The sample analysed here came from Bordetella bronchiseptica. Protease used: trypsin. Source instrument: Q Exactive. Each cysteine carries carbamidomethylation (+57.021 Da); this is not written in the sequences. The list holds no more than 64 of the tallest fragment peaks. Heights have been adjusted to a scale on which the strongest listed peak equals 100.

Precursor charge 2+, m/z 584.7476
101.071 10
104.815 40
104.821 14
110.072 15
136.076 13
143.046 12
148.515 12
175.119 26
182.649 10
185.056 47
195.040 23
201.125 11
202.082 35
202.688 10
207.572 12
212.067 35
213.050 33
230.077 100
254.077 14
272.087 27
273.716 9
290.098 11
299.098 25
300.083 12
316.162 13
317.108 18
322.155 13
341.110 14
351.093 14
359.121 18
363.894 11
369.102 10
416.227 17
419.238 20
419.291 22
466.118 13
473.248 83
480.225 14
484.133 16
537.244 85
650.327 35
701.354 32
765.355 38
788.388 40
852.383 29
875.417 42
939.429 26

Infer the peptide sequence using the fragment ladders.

The precursor at m/z 584.7476 with charge 2+ has a neutral mass of 1167.481 Da.

y ions: C-terminus first, starting mass water plus a proton (19.018):
y1 175.119: +156.101 = R
y2 322.155: +147.036 = M(+15.99)
y4 480.225: +158.070 = a mass that would fit A + S, or G + T
y5 537.244: +57.019 = G
y6 650.327: +113.083 = L/I
y7 765.355: +115.028 = D
y8 852.383: +87.028 = S
y9 939.429: +87.046 = S
Intact peptide (MH+) less the final y ion: 229.06 = a mass that would fit D + N

Reading the b ions from the N-terminus, with a proton (1.007) as the start:
b2 230.077: +229.070 = a mass that would fit D + N
b3 317.108: +87.031 = S

So far the sequence reads [229.070]SSDLG[158.070]M(ox)R, with masses in place of the unread parts. L is written for L/I.

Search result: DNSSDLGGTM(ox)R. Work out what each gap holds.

Gap 229.070 -> DN (229.070)
Gap 158.070 -> GT (158.069)
Peptide mass: 1167.483 Da (calculated).

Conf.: 99%
Peak assignments:
b2	230.077
y5	537.244
y5-CH4SO	473.248
y9-CH4SO	875.417
y8-CH4SO	788.388
y7	765.355
b2-H2O	212.067
y6	650.327
a2	202.082
b2-NH3	213.050
y7-CH4SO	701.354
y8	852.383
internal SSD-H2O	272.087
y1	175.119
y9	939.429
b3-H2O	299.098
b3	317.108
y4-CH4SO	416.227
y4	480.225
y2	322.155
b3-NH3	300.083
internal SSD	290.098